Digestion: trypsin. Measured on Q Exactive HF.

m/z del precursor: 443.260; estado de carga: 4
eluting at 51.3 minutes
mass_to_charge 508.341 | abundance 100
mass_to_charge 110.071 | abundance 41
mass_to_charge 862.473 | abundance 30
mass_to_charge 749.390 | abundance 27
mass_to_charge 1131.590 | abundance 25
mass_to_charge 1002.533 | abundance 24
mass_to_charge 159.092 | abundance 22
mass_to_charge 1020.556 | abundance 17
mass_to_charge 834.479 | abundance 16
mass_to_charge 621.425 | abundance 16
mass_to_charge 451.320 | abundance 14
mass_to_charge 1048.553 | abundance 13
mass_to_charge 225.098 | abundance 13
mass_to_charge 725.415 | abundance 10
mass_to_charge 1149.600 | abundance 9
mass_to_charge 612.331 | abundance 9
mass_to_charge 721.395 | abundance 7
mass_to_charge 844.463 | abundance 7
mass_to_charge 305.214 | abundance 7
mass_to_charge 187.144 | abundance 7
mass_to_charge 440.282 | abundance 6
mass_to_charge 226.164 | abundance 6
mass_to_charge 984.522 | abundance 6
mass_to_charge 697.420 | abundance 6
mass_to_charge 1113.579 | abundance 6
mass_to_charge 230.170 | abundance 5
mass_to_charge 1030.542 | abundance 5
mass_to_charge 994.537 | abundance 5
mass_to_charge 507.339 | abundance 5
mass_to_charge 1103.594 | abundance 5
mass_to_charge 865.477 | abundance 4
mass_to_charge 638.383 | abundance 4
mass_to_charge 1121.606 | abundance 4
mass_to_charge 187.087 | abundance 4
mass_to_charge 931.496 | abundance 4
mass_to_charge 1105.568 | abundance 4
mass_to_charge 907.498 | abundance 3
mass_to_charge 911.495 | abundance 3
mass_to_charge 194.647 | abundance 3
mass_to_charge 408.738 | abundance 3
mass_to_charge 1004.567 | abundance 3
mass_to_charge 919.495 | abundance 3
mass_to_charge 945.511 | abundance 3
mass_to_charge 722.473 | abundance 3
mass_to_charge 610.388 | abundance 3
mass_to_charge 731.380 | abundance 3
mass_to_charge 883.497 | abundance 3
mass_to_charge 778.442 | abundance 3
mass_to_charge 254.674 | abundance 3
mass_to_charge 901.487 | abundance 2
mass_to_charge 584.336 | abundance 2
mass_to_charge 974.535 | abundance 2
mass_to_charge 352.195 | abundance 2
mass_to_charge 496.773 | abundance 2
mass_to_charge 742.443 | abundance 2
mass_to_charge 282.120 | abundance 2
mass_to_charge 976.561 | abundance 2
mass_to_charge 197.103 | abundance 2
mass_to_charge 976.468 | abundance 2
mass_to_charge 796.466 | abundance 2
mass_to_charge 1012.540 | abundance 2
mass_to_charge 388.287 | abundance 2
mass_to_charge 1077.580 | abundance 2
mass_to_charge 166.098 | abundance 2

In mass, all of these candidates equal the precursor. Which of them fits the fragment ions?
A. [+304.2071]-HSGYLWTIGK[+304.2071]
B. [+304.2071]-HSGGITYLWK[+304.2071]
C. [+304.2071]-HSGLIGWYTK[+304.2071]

The peptide is [+304.2071]-HSGYLWTIGK[+304.2071] (A). Matched b and y ions by option: 10 for A, 3 for B and 2 for C.

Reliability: 0.99
Annotation:
| m/z | ion |
|---|---|
| 110.071 | immonium H |
| 159.092 | immonium W |
| 226.164 | y1 2+ |
| 254.674 | y2 2+ |
| 305.214 | whole tag |
| 451.320 | y1 |
| 508.341 | y2 |
| 584.336 | y7-NH3 2+ |
| 621.425 | y3 |
| 721.395 | a4 |
| 722.473 | y4 |
| 731.380 | b4-H2O |
| 749.390 | b4 |
| 834.479 | a5 |
| 844.463 | b5-H2O |
| 862.473 | b5 |
| 1020.556 | a6 |
| 1030.542 | b6-H2O |
| 1048.553 | b6 |
| 1121.606 | a7 |
| 1131.590 | b7-H2O |
| 1149.600 | b7 |